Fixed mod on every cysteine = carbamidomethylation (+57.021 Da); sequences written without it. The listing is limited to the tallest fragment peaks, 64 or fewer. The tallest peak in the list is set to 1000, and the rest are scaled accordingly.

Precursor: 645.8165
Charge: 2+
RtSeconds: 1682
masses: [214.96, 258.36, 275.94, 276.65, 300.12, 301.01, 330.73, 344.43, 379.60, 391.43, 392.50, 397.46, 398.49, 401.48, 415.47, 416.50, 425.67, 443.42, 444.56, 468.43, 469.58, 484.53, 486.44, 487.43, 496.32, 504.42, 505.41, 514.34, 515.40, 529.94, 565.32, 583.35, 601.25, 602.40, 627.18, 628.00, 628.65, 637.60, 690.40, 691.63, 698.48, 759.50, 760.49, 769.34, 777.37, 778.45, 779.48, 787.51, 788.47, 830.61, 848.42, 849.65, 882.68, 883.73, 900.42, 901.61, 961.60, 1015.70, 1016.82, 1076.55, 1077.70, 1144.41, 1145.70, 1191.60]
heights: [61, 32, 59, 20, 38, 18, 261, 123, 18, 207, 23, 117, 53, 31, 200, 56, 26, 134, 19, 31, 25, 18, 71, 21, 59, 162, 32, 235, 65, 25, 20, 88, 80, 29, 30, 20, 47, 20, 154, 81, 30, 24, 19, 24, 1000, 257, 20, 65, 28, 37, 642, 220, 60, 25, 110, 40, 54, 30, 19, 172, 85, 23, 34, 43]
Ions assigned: 214.96 b2; 391.43 y3; 392.50 y3 isotope; 443.42 b4; 444.56 b4 isotope; 496.32 b5-H2O; 504.42 y4; 505.41 y4 isotope; 514.34 b5; 515.40 b5 isotope; 583.35 b6-H2O; 601.25 b6; 602.40 b6 isotope; 690.40 y5; 769.34 b7-H2O; 777.37 y6; 778.45 y6 isotope; 787.51 b7; 788.47 b7 isotope; 848.42 y7; 900.42 b8; 901.61 b8 isotope; 961.60 y8; 1076.55 y9; 1077.70 y9 isotope; 1144.41 b10; 1191.60 y10
Likeliest peptide: VDDLASWIDEK
Assignment confidence: 0.99
Chemical formula: C57H87N13O21
Monoisotopic mass: 1289.6139 Da
Error: +3.5 ppm
Share of listed intensity explained: 66%
Bonds covered: 9 of 10
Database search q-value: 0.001
Organism: Streptomyces lividans
Order not fixed by the main ion series: D9-E10

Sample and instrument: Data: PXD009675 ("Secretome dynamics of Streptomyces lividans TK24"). Biological source: Streptomyces lividans TK24. Recorded for this sample: strain: TK24; material: culture supernatant (secretome); medium: minimal medium; time: late-log exponential phase; method: in-solution digestion. Peptides were produced with trypsin as the protease. Fragmentation used: CID. The fragment scans are low resolution (about ±0.5 m/z).